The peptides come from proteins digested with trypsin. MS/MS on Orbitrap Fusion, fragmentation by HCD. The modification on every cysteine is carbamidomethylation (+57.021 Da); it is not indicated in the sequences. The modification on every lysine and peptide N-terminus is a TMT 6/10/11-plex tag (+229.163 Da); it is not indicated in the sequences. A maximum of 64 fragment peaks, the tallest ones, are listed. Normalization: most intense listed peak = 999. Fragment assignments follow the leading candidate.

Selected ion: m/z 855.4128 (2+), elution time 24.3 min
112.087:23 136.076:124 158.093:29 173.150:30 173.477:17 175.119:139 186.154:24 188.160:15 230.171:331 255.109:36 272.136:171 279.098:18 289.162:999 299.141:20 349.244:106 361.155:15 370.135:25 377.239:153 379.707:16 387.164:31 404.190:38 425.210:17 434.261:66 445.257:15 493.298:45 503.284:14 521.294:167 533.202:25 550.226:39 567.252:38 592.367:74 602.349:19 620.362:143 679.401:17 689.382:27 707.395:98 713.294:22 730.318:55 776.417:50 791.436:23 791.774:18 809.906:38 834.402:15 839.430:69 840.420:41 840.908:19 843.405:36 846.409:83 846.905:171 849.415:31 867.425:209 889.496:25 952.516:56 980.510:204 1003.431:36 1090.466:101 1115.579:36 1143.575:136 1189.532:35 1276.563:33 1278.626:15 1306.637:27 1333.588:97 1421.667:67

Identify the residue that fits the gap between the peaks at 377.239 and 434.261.
gap=57.022; residue=glycine (G); residue mass=57.021

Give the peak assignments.
112.09: imm R-NH3; 136.08: imm Y; 158.09: y_1-NH3; 175.12: y_1; 230.17: intact tag; 272.14: y_2-NH3; 279.10: internal YD; 289.16: y_2; 349.24: a_1; 361.16: internal SCL; 377.24: b_1; 387.16: y_3-NH3; 404.19: y_3; 434.26: b_2; 493.30: a_3; 503.28: b_3-H2O; 521.29: b_3; 550.23: y_4-NH3; 567.25: y_4; 592.37: a_4; 602.35: b_4-H2O; 620.36: b_4; 679.40: a_5; 689.38: b_5-H2O; 707.40: b_5; 713.29: y_5-NH3; 730.32: y_5; 839.43: a_6; 843.41: y_6; 846.41: prec-H2O^2; 846.91: prec-NH3^2; 849.42: b_6-H2O; 867.43: b_6; 952.52: a_7; 980.51: b_7; 1003.43: y_7; 1090.47: y_8; 1115.58: a_8; 1143.58: b_8; 1189.53: y_9; 1276.56: y_10; 1306.64: b_9; 1333.59: y_11; 1421.67: b_10

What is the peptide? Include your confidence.
FGSVSCLYYDNR (prob. 99%)

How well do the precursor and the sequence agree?
The m/z should be 855.4114 in theory, so the error is +1.7 ppm.

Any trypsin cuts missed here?
No, none.